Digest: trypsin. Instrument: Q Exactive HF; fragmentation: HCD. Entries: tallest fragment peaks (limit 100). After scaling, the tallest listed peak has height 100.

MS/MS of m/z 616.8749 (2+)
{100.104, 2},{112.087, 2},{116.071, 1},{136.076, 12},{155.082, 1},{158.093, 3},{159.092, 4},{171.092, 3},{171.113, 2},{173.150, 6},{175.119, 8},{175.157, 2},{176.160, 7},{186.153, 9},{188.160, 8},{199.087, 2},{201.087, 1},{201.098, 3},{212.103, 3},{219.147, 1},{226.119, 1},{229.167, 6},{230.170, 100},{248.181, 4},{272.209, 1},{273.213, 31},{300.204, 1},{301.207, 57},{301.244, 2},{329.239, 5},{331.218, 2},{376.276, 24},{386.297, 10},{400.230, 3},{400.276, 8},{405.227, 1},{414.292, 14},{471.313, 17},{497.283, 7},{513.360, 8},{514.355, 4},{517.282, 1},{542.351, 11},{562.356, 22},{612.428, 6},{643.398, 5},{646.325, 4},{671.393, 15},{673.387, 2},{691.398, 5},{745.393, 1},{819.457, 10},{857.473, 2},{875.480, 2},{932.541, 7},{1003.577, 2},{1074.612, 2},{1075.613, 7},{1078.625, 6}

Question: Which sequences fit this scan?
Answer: [+229.1629]-AIGAEWK[+229.1629]
Estimated confidence: 99%
Close rivals: none close

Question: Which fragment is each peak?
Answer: 376.276 y1; 562.356 y2; 691.398 y3; 819.457 y5; 932.541 y6; 301.207 b1; 414.292 b2; 471.313 b3; 542.351 b4; 671.393 b5; 857.473 b6; 673.387 y3-H2O; 273.213 a1; 386.297 a2; 514.355 a4; 643.398 a5; 171.113 internal IG; 201.087 internal AE; 159.092 imm. W; 230.170 tag ion